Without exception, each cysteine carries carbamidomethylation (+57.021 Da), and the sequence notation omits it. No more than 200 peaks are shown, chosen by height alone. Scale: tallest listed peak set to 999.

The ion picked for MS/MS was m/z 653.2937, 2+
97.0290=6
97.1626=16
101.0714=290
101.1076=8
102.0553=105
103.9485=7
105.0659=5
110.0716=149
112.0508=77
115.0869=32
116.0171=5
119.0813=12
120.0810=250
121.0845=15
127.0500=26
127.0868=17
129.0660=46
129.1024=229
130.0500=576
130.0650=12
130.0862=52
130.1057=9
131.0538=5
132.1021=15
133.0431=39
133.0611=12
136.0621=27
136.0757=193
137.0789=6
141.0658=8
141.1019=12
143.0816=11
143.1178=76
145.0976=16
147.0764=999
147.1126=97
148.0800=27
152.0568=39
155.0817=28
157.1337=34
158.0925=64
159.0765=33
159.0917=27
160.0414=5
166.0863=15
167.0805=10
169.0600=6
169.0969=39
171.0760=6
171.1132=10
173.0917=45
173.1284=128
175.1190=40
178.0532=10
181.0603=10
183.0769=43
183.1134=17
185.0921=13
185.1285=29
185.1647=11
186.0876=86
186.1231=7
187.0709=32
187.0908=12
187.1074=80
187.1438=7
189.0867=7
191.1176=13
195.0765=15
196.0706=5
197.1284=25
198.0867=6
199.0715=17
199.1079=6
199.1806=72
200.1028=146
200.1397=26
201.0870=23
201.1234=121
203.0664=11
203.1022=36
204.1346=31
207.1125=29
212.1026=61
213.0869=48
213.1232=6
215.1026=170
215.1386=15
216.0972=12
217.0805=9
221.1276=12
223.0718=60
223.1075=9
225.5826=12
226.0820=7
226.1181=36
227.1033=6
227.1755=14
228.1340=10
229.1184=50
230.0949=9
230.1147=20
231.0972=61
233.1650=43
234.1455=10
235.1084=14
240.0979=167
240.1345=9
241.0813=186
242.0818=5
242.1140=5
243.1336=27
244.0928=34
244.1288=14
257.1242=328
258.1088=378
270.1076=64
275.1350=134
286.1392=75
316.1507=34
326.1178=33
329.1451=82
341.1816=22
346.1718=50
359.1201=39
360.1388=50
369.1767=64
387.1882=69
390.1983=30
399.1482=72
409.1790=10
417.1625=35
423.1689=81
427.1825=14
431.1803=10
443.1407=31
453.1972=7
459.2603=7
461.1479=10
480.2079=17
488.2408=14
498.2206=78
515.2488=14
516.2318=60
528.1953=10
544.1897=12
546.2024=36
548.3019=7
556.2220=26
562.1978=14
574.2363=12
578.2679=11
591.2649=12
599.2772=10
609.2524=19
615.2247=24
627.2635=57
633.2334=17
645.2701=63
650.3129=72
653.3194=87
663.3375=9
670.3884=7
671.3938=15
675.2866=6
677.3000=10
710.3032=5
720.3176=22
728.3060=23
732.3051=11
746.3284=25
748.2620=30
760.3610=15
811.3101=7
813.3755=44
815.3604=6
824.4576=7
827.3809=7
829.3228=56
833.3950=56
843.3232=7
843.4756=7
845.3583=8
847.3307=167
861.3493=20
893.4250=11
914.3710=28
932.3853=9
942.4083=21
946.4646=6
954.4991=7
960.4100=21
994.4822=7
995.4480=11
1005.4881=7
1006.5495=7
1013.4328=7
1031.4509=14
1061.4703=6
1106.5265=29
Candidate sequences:
1. VDATEESDLAQQ - 0.99
Modifications: none
Chemical formula: C52H84N14O25
Calculated monoisotopic mass: 1304.5732 Da
Error: -0.3 ppm
Share of listed intensity explained: 45%
Cleavages seen: 10 of 11
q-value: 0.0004
Source protein: Protein disulfide-isomerase (P4hb, P09103)
Protein positions: 84-95
Organism: Mus musculus
Residues whose order the peaks leave open: V1-D2
Peak annotations:
y1 +Q: 147.0764
y2 +Q: 275.1350
y3 +A: 346.1718
y4 +L: 459.2603
b2 +VD: 215.1026
b3 +A: 286.1392
b4 +T: 387.1882
b5 +E: 516.2318
b6 +E: 645.2701
b7 +S: 732.3051
b8 +D: 847.3307
b9 +L: 960.4100
b10 +A: 1031.4509
y1-H2O: 129.0660
y1-NH3: 130.0500
y2-H2O: 257.1242
y2-NH3: 258.1088
y3-NH3: 329.1451
b4-H2O: 369.1767
b5-H2O: 498.2206
b6-H2O: 627.2635
b8-H2O: 829.3228
b9-H2O: 942.4083
b10-H2O: 1013.4328
a2: 187.1074
int SDL: 316.1507
int TEE: 360.1388
int DATE: 417.1625
int ATEE: 431.1803
int EESD: 461.1479
Imm-Q: 101.0714
Imm-E: 102.0553
y1 13C: 148.0800

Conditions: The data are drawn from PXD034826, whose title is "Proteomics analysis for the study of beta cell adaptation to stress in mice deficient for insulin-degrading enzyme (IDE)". organism=Mus musculus. Conditions of this sample: strain: NOD; material: pancreatic islets. The proteins underwent trypsin digestion. The instrument was timsTOF. Processing: isotope clusters collapsed and converted to charge 1; other peaks left as measured.